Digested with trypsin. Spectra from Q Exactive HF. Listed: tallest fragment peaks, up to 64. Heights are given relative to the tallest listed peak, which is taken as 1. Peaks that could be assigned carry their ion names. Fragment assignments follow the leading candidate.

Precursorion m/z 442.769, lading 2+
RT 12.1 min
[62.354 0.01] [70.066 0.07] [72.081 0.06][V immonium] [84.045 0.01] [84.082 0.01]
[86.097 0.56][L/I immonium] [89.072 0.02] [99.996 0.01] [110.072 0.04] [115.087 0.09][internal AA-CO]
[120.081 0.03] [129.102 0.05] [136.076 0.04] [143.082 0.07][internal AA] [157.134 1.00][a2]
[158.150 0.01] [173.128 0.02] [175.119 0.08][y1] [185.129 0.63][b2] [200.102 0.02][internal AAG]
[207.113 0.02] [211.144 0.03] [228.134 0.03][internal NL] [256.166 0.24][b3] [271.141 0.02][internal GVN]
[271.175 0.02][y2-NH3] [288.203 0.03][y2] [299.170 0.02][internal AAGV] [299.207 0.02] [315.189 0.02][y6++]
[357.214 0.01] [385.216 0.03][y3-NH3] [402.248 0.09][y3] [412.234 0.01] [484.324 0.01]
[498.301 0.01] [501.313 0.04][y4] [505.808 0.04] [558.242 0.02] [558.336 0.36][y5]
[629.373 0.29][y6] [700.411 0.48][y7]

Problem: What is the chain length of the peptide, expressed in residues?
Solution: Its length is 9 residues.

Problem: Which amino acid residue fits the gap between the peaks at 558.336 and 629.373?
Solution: The gap amounts to 71.037; the matching residue is alanine (A) at residue mass 71.037.

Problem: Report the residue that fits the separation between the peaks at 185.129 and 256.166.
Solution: They sit 71.037 apart, and that matches alanine (A) (residue mass 71.037).

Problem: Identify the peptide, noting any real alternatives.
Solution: ALAAGVNLR
Confidence: high

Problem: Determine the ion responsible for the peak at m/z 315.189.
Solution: m/z 315.189 is labelled y6++, which refers to the last 6 residues (AGVNLR), charge 2+.